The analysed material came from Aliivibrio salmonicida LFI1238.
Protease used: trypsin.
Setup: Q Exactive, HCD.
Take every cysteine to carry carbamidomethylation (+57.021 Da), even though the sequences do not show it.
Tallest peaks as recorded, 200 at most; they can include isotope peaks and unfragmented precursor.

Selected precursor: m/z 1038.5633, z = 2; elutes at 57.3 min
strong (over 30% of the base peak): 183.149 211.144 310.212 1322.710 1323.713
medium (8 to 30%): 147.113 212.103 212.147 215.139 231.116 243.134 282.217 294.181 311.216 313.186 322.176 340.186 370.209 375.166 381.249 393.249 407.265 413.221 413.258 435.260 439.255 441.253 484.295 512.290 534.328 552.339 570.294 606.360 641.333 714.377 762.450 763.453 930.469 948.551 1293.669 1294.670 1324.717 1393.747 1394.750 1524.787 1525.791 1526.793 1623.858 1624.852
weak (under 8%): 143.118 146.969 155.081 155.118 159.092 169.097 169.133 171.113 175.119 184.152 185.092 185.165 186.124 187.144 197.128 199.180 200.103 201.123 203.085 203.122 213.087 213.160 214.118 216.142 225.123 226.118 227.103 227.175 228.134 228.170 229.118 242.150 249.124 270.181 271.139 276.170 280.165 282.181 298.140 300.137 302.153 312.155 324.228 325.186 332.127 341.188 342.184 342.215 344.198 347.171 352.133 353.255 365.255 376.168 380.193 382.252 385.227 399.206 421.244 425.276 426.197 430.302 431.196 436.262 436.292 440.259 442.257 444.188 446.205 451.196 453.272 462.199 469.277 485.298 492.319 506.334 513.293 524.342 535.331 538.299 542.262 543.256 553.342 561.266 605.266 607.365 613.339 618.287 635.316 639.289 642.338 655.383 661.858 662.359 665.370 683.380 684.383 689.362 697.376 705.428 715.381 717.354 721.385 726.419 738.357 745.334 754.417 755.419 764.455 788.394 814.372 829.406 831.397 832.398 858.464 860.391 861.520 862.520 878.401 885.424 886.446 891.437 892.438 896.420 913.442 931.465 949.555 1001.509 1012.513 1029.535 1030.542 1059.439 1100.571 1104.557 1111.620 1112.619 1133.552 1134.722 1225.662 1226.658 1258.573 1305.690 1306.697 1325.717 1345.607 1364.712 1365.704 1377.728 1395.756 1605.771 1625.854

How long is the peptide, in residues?
Peptide length = 19 residues.

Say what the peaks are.
  147.113 y1
  294.181 y2
  393.249 y3
  492.319 y4
  606.360 y5
  705.428 y6
  762.450 y7
  861.520 y8
  948.551 y9
  1111.620 y10
  1225.662 y11
  1322.710 y12
  661.858 y12++
  1393.747 y13
  697.376 y13++
  1524.787 y14
  1623.858 y15
  243.134 b2
  340.186 b3
  453.272 b4
  552.339 b5
  683.380 b6
  754.417 b7
  276.170 y2-H2O
  1305.690 y12-NH3
  225.123 b2-H2O
  322.176 b3-H2O
  435.260 b4-H2O
  534.328 b5-H2O
  665.370 b6-H2O
  215.139 a2
  425.276 a4
  524.342 a5
  655.383 a6
  726.419 a7
  271.139 internal-GVN
  300.137 internal-MAP
  302.153 internal-VMA
  310.212 internal-PIV
  313.186 internal-VNV
  324.228 internal-IPI
  344.198 internal-IVM
  370.209 internal-VGVN
  375.166 internal-PNY
  399.206 internal-VMAP
  441.253 internal-PIVM
  446.205 internal-APNY
  462.199 internal-PNYS
  512.290 internal-PIVMA
  561.266 internal-PNYSV
  618.287 internal-PNYSVG
  216.142 a2 M+1
  311.216 internal-PIV M+1
  341.188 b3 M+1
  376.168 internal-PNY M+1
  436.262 b4-H2O M+1
  442.257 internal-PIVM M+1
  513.293 internal-PIVMA M+1
  535.331 b5-H2O M+1
  553.342 b5 M+1
  607.365 y5 M+1
  662.359 y12++ M+1
  684.383 b6 M+1
  755.419 b7 M+1
  763.453 y7 M+1
  764.455 y7 M+2
  862.520 y8 M+1
  949.555 y9 M+1
  1112.619 y10 M+1
  1226.658 y11 M+1
  1306.697 y12-NH3 M+1
  1323.713 y12 M+1
  1324.717 y12 M+2
  1325.717 y12 M+3
  1394.750 y13 M+1
  1395.756 y13 M+2
  1525.791 y14 M+1
  1526.793 y14 M+2
  1624.852 y15 M+1
  1625.854 y15 M+2

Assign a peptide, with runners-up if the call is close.
EIPIVMAPNYSVGVNVVFK - 0.99

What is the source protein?
4-hydroxy-tetrahydrodipicolinate reductase (dapB, B6ENC8), residues 116 to 134.

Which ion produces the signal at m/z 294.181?
The peak at m/z 294.181 is assigned to y2, which represents the last 2 residues (FK), charge 1+.

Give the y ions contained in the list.
y1, y2, y3, y4, y5, y6, y7, y8, y9, y10, y11, y12, y13, y14 and y15.

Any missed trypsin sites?
No.